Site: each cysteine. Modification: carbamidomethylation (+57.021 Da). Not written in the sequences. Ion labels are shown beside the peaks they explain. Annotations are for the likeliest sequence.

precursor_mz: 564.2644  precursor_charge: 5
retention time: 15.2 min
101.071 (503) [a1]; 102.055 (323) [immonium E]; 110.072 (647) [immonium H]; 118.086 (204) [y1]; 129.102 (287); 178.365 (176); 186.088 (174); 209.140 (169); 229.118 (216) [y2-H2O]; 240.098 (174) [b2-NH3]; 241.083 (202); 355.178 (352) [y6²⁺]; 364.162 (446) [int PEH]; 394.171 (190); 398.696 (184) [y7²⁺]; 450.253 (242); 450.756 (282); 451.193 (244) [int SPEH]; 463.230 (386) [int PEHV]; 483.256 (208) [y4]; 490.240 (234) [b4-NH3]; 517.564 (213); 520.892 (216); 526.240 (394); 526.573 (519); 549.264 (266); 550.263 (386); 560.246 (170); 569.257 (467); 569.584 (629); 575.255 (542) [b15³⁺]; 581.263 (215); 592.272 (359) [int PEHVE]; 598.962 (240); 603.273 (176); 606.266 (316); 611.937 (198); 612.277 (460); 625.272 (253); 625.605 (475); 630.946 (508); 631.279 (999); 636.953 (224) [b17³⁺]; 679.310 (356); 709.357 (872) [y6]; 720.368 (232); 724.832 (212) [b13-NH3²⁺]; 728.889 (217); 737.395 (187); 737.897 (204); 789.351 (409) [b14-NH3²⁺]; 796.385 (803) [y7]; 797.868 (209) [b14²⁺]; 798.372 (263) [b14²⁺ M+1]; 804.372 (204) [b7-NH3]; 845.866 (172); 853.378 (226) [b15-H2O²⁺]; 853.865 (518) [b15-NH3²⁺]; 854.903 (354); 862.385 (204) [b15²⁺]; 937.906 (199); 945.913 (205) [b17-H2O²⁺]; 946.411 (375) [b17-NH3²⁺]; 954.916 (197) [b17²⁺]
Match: QQLHGQEQGHHGQEEQGLSPEHVEV
Certainty: probable
Modifications: none
Precursor error: -0.2 ppm
Explained intensity: 48%
Backbone bonds with an ion: 7 of 24
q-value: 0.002
Source protein: Protamine-2 (PRM2, P04554)
Protein positions: 19-43
Taxon: Homo sapiens
Measured neutral mass: 2816.286 Da
Peptide ends: one end was not made by the enzyme
Residues the ladder does not order: Q1-E14, Q16-G17, P20-E21, H22-E24

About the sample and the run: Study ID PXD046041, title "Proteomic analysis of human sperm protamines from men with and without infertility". The sample is from Homo sapiens. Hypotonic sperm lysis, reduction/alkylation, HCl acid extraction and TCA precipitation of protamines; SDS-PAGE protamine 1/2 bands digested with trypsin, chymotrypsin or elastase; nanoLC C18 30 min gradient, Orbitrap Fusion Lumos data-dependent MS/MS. Proteins were cut into peptides with trypsin. The mass spectrometer was Orbitrap Fusion Lumos.